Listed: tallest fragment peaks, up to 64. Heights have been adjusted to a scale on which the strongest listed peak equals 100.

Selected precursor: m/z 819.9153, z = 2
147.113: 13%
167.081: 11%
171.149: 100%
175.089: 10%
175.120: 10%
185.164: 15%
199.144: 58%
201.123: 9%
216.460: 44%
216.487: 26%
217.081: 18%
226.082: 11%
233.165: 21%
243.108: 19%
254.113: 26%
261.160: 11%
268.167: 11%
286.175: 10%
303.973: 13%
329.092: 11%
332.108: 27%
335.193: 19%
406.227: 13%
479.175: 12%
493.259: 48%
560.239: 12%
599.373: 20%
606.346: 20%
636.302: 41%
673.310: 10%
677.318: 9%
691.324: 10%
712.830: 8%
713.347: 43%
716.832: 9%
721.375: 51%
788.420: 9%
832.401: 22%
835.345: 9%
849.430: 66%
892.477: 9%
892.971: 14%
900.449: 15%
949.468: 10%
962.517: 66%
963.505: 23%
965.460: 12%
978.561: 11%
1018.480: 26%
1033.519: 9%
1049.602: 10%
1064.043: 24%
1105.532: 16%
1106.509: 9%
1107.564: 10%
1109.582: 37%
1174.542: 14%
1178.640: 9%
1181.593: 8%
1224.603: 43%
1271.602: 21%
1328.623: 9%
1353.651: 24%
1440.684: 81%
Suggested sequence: VVSEDFLQDISASTK
Confidence in the match: 99%
Calculated mass: 1637.8148 Da | Precursor error: +0.7 ppm | Backbone bonds with an ion: 12 of 14 | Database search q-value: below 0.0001 | Protein match: Poly [ADP-ribose] polymerase 1 (PARP1, P18493) | Protein's organism: Bos taurus | Observed mass: 1637.816 Da
Peaks accounted for:
147.113: 13% y1
167.081: 11% unassigned
171.149: 100% a2
175.089: 10% unassigned
175.120: 10% unassigned
185.164: 15% unassigned
199.144: 58% b2
201.123: 9% IS internal
216.460: 44% unassigned
216.487: 26% unassigned
217.081: 18% SE internal
226.082: 11% unassigned
233.165: 21% FL-CO internal
243.108: 19% unassigned
254.113: 26% unassigned
261.160: 11% FL internal
268.167: 11% b3-H2O
286.175: 10% b3
303.973: 13% unassigned
329.092: 11% unassigned
332.108: 27% SED internal
335.193: 19% y3
406.227: 13% y4
479.175: 12% SEDF internal
493.259: 48% y5
560.239: 12% unassigned
599.373: 20% unassigned
606.346: 20% y6
636.302: 41% unassigned
673.310: 10% unassigned
677.318: 9% b6
691.324: 10% unassigned
712.830: 8% unassigned
713.347: 43% unassigned
716.832: 9% unassigned
721.375: 51% y7
788.420: 9% unassigned
832.401: 22% y8-NH3
835.345: 9% unassigned
849.430: 66% y8
892.477: 9% unassigned
892.971: 14% unassigned
900.449: 15% b8-H2O
949.468: 10% unassigned
962.517: 66% y9
963.505: 23% unassigned
965.460: 12% unassigned
978.561: 11% unassigned
1018.480: 26% unassigned
1033.519: 9% unassigned
1049.602: 10% unassigned
1064.043: 24% unassigned
1105.532: 16% unassigned
1106.509: 9% unassigned
1107.564: 10% unassigned
1109.582: 37% y10
1174.542: 14% unassigned
1178.640: 9% unassigned
1181.593: 8% unassigned
1224.603: 43% y11
1271.602: 21% unassigned
1328.623: 9% unassigned
1353.651: 24% y12
1440.684: 81% y13

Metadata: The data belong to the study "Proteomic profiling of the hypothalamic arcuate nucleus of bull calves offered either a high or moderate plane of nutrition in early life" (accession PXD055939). The sample comes from Bos taurus. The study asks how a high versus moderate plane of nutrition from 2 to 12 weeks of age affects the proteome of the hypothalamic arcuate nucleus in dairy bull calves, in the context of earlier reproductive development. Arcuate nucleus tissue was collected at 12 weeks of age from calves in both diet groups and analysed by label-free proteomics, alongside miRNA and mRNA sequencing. Tissue homogenised with beads, protein extracted and digested with the PreOmics iST kit; peptides in 3% acetonitrile/0.1% formic acid analysed by label-free nanoLC-MS/MS on an M-Class UPLC coupled to a Q Exactive HF-X; MaxQuant/Andromeda search. The sample: material: hypothalamic arcuate nucleus. Digest: trypsin. MS/MS fragmentation: HCD.